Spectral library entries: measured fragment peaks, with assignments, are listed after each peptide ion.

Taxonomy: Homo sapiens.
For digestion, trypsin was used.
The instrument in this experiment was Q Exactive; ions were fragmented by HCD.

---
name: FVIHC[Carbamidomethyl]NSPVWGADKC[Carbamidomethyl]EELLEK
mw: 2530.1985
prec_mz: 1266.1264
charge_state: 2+
mz: [247.15,389.24,469.30,497.29,502.33,631.37,657.33,771.37,840.39,858.41,920.45,1048.54,1054.52,1071.98,1086.49,1089.49,1128.51,1129.03,1143.03,1143.48,1163.57,1193.06,1202.55,1212.59,1240.61,1257.07,1257.58,1258.11,1291.63,1368.65,1477.69,1483.68,1484.66,1673.80,1760.82,1761.85,1874.84,1875.91,2034.77,2036.01]
rel_int: [26,32,25,58,43,23,40,38,26,90,32,59,100,36,98,23,34,42,44,44,26,49,41,29,73,35,77,67,76,31,64,47,33,98,35,22,32,23,34,26]
assignment: ["b2","y3",null,"b4","y4","y5","b5","b6","b7-H2O","b7","y7","y8","b9","b18++","y18++",null,"b19++",null,"y19++",null,"y9","b20++",null,null,"b10",null,"prec-NH3++",null,"y11","b12","y12","b13",null,"y14","y15",null,null,null,null,null]
Match probability: 99%

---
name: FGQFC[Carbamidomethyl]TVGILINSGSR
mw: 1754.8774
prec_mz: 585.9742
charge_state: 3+
mz: [129.10,136.08,143.12,157.14,175.12,183.15,185.13,187.07,199.18,211.15,215.14,217.14,227.18,228.14,229.12,230.12,245.13,258.11,333.16,357.18,371.19,372.20,406.21,473.28,503.23,520.25,594.80,630.38,633.34,741.34,746.42,759.44,760.42,773.41,830.47,879.40,897.40,916.53,943.55,1010.46]
rel_int: [16,17,16,13,14,16,13,11,87,13,12,16,72,24,11,13,11,59,19,20,21,11,26,26,21,100,14,12,94,11,58,17,11,13,43,12,22,38,57,12]
assignment: [null,null,null,null,"y1",null,null,null,null,null,null,null,null,null,null,null,"y2-NH3",null,"b3",null,null,null,"y4",null,"y5-NH3","y5",null,null,"y6",null,"y7",null,null,null,null,"b8-H2O","b8","y9",null,null]
Match probability: 99%